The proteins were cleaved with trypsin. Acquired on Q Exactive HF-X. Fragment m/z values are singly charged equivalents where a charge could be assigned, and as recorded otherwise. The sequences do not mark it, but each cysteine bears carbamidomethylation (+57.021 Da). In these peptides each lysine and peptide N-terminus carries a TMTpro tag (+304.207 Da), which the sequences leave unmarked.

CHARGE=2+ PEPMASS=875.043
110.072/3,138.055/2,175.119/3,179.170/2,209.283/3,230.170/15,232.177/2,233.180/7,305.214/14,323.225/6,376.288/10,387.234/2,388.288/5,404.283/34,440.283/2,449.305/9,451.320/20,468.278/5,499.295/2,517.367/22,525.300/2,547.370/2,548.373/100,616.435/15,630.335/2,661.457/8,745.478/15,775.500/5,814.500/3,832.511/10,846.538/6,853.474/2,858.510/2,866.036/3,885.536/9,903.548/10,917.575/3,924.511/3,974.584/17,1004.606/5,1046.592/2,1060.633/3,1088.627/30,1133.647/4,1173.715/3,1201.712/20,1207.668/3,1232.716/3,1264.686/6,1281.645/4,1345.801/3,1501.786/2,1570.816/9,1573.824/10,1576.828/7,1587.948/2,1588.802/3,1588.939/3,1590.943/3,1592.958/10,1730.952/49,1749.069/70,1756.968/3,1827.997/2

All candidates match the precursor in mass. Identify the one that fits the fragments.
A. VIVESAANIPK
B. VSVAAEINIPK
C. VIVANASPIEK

Result: A, VIVESAANIPK.

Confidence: 0.99
Fragment assignments:
451.320 → y1
548.373 → y2
661.457 → y3
775.500 → y4
846.538 → y5
917.575 → y6
1004.606 → y7
1133.647 → y8
1232.716 → y9
1345.801 → y10
404.283 → b1
517.367 → b2
616.435 → b3
745.478 → b4
832.511 → b5
903.548 → b6
974.584 → b7
1088.627 → b8
1201.712 → b9
814.500 → b5-H2O
885.536 → b6-H2O
376.288 → a1
1060.633 → a8
1173.715 → a9
866.036 → prec-H2O^2+
1749.069 → prec
305.214 → cleaved tag